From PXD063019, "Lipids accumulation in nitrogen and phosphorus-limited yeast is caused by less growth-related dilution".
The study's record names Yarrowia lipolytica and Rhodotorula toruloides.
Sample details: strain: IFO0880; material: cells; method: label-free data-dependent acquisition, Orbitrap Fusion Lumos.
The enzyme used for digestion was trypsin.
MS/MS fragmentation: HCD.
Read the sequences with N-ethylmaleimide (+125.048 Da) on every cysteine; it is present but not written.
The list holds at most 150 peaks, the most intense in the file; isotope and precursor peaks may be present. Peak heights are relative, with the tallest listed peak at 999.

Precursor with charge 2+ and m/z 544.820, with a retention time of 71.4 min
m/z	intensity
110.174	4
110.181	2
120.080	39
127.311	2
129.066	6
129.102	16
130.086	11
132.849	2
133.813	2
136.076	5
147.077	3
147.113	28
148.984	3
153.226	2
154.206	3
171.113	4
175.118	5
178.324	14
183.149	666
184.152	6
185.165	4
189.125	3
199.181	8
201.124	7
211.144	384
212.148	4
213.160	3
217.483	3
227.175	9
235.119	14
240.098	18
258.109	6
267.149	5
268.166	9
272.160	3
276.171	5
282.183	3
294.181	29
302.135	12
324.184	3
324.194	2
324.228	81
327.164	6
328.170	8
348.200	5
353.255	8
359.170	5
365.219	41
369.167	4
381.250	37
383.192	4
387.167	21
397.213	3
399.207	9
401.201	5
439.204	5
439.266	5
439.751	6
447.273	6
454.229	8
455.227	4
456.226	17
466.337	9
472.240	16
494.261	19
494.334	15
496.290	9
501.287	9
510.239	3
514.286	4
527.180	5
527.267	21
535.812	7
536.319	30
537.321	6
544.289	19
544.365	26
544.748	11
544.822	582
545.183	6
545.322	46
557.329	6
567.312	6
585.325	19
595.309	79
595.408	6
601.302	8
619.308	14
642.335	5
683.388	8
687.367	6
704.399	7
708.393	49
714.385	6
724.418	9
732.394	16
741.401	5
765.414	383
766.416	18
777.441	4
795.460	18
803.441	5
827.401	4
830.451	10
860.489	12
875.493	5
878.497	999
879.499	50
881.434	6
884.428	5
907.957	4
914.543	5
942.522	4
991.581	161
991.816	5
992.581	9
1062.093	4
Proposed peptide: PILGITEAFK
Match confidence: 0.99
Other candidates: none in contention
Modified residues: none | Elemental formula: C52H85N11O14 | Share of listed intensity explained: 87% | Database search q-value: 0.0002 | Observed mass: 1087.625 Da | Peptide ends: one end was not made by the enzyme | Stretches of unproven order: none
Annotated peaks: y8 (878.50), a2 (183.15), precursor++ (544.82), b2 (211.14), y7 (765.41), y9 (991.58), b3 (324.23), y5 (595.31), y8 M+1 (879.50), y6 (708.39), precursor++ M+1 (545.32), y3 (365.22), imm. F (120.08), b4 (381.25), y2 (294.18), y1 (147.11), y4 (494.26), y7 M+1 (766.42), b8 (795.46), y1-H2O (129.10), b5 (494.33), y8-H2O (860.49), int(TEA) (302.14), y1-NH3 (130.09), int(IL) (227.18), y9 M+1 (992.58), y9++ (496.29), a5 (466.34), b7 (724.42), int(IL-CO) (199.18), a4 (353.26), precursor-H2O++ (535.81), a2 M+1 (184.15), y8++ (439.75), int(GITE) (401.20), y2-H2O (276.17), b9 (942.52), b2 M+1 (212.15), int(LG) (171.11), int(GIT) (272.16)